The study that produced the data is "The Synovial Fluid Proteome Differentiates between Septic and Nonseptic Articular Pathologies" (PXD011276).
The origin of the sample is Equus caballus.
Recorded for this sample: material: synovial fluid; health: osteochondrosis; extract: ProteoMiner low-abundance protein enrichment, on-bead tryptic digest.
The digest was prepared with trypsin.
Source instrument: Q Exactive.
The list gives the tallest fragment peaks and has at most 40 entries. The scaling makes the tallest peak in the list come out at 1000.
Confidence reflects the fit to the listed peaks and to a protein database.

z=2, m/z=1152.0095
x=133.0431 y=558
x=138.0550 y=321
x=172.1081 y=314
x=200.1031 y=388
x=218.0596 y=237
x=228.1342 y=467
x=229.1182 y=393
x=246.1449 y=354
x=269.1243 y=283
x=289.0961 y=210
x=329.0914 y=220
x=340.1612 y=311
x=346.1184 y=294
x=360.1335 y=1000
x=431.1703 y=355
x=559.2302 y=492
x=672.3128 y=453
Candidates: {"[+57.0215]-AAC[+57.0215]AQLSDFLQEYGTQGC[+57.0215]QV": 0.40}
Observed mass: 2302.004 Da
Interpreted peaks:
x=133.0431 y=558 "Imm-C(cam)"
x=138.0550 y=321 "?"
x=172.1081 y=314 "a2"
x=200.1031 y=388 "b2"
x=218.0596 y=237 "int. GC[+57.0215]"
x=228.1342 y=467 "y2-H2O"
x=229.1182 y=393 "y2-NH3"
x=246.1449 y=354 "y2"
x=269.1243 y=283 "?"
x=289.0961 y=210 "int. C[+57.0215]Q"
x=329.0914 y=220 "?"
x=340.1612 y=311 "?"
x=346.1184 y=294 "int. QGC[+57.0215]"
x=360.1335 y=1000 "b3"
x=431.1703 y=355 "b4"
x=559.2302 y=492 "b5"
x=672.3128 y=453 "b6"